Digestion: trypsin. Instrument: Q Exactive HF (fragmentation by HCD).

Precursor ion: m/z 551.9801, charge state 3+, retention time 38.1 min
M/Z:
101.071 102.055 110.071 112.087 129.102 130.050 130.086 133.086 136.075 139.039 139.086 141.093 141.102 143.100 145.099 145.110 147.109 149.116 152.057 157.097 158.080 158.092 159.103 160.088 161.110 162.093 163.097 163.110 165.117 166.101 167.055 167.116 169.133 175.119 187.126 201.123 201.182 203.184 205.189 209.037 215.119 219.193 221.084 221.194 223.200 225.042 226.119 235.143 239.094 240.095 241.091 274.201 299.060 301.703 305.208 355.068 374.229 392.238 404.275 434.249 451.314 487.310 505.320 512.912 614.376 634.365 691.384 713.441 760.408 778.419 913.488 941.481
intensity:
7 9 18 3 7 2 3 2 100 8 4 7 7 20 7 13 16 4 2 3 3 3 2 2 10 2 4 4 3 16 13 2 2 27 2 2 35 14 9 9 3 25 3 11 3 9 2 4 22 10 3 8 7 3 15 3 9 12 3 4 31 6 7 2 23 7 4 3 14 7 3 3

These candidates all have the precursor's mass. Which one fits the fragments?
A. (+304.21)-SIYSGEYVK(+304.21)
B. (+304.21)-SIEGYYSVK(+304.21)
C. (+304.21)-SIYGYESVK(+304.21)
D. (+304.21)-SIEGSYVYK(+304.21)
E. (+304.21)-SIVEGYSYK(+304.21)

The answer is D.

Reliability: secure, 99%
Matched peaks: [(102.055, "Imm-E"), (136.075, "Imm-Y"), (305.208, "cleaved tag"), (392.238, "b1"), (451.314, "y1"), (487.310, "b2-18"), (505.320, "b2"), (614.376, "y2"), (634.365, "b3"), (691.384, "b4"), (713.441, "y3"), (760.408, "b5-18"), (778.419, "b5"), (913.488, "a6"), (941.481, "b6")]